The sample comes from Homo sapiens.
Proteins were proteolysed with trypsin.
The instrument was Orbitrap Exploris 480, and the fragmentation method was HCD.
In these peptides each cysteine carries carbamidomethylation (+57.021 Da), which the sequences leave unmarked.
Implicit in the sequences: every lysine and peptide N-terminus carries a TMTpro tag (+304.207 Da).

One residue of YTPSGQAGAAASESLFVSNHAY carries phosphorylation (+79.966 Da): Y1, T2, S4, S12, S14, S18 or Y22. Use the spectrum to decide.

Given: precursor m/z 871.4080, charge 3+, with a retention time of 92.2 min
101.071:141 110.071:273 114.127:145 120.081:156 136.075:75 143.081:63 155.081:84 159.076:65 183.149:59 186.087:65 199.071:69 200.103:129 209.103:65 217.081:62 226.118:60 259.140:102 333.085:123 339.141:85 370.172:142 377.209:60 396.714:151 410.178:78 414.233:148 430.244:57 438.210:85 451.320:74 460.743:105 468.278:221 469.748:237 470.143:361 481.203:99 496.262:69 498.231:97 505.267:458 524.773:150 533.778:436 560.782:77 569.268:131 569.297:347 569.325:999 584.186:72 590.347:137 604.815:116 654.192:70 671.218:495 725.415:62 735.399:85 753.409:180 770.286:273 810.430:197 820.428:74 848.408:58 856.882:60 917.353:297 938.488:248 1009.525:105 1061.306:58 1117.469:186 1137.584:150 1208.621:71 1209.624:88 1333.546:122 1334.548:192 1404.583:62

Position of the modification: Y22. Written out: YTPSGQAGAAASESLFVSNHAY(+79.97). The assignment to Y22 agrees with y2 at 333.085, y3 at 470.143 and y4 at 584.186, while the assignment to S18 does not. The assignment to Y22 agrees with y3 at 470.143, y5 at 671.218 and y7 at 917.353, while the assignment to S14 does not. What is seen for y3 at 470.143, y5 at 671.218 and y7 at 917.353 fits Y22 and does not fit S12.

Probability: 99%
Ion assignments: 569.325 (b2), 671.218 (y5), 470.143 (y3), 917.353 (y7), 110.071 (immonium H), 770.286 (y6), 938.488 (b6), 468.278 (b1), 810.430 (b5), 1334.548 (y11 isotope), 1117.469 (y9), 753.409 (b4), 120.081 (immonium F), 1137.584 (b9), 370.172 (int PSGQ), 101.071 (immonium Q), 200.103 (int QA), 333.085 (y2), 1333.546 (y11), 1009.525 (b7), 498.231 (int PSGQAG), 1209.624 (b10 isotope), 735.399 (b4-H2O), 339.141 (int SNH), 438.210 (int VSNH), 410.178 (int SNHA), 136.075 (immonium Y), 584.186 (y4), 1208.621 (b10), 654.192 (y5-NH3), 199.071 (int SE-H2O), 159.076 (int AS), 186.087 (int GQ), 209.103 (int HA), 143.081 (int AA), 1404.583 (y12), 217.081 (int SE), 725.415 (a4)